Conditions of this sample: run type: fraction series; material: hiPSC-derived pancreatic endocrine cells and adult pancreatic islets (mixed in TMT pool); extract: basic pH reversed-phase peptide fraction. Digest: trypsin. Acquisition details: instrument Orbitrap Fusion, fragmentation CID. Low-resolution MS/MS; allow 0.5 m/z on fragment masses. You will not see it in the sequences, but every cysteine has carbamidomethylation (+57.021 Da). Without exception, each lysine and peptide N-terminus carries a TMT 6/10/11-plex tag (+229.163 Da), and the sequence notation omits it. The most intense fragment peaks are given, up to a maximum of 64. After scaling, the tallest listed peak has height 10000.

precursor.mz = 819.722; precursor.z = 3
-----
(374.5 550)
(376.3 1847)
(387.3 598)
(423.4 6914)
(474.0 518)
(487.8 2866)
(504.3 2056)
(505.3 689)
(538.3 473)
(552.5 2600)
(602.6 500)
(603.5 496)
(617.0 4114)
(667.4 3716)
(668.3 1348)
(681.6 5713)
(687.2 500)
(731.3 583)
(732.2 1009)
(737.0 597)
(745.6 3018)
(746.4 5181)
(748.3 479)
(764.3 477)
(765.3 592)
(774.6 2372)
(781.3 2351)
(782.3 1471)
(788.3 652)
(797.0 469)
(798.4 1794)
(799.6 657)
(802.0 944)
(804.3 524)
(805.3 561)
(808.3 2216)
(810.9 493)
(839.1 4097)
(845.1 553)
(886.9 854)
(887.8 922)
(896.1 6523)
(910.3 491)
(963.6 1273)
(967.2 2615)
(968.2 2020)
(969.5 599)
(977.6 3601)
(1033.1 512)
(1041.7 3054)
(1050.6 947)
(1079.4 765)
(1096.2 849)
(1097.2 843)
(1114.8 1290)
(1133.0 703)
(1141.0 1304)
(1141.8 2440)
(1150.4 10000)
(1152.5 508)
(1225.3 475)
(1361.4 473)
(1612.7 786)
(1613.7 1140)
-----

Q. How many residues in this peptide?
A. 16 residues long.

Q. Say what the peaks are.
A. {"376.3": "y1", "423.4": "b5²⁺", "487.8": "b6²⁺", "504.3": "y2", "505.3": "y2 isotope", "552.5": "b7²⁺", "617.0": "b8²⁺", "667.4": "y3", "668.3": "y3 isotope", "681.6": "b9²⁺", "745.6": "b10²⁺", "764.3": "y4-NH3", "765.3": "b11-H2O²⁺", "774.6": "b11²⁺", "781.3": "y4", "782.3": "y4 isotope", "839.1": "b12²⁺", "886.9": "b13-H2O²⁺", "896.1": "b13²⁺", "910.3": "y5", "967.2": "y6", "968.2": "y6 isotope", "977.6": "b14²⁺", "1041.7": "b15²⁺", "1096.2": "y7", "1612.7": "y11"}

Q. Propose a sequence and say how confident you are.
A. SQREDEEEEEGENYQK
Match confidence: almost certain, 99%